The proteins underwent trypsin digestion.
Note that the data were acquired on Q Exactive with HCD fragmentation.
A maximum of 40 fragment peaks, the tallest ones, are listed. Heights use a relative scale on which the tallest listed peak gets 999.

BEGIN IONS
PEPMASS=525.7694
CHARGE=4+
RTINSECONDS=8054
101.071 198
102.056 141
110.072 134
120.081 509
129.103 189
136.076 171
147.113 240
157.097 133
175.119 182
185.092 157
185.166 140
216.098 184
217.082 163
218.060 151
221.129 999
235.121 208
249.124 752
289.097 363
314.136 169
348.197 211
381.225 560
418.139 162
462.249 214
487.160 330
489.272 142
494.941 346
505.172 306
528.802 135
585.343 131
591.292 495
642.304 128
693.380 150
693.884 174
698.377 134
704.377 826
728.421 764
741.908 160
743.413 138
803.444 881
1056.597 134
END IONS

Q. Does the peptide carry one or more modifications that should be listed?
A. Yes - carbamidomethylation on C1.

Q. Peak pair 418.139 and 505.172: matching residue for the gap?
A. The gap comes to 87.033. The residue that fits is serine (S), residue mass 87.032.

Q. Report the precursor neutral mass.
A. Subtract 1.00728 from the m/z and multiply the result by 4: 2099.048 Da.

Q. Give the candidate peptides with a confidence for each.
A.
* C[Carbamidomethyl]GAESIPSELSQLPHLPHK (prob. 99%)

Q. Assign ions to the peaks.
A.
| m/z | ion |
|---|---|
| 147.113 | y1+ |
| 381.225 | y3+ |
| 728.421 | y6+ |
| 1056.597 | y9+ |
| 528.802 | y9++ |
| 585.343 | y10++ |
| 693.380 | y12++ |
| 741.908 | y13++ |
| 494.941 | y13+++ |
| 218.060 | b2+ |
| 289.097 | b3+ |
| 418.139 | b4+ |
| 505.172 | b5+ |
| 129.103 | y1-H2O+ |
| 487.160 | b5-H2O+ |
| 314.136 | internal PSE |
| 101.071 | immonium Q |
| 102.056 | immonium E |
| 110.072 | immonium H |
| 693.884 | y12++ iso1 |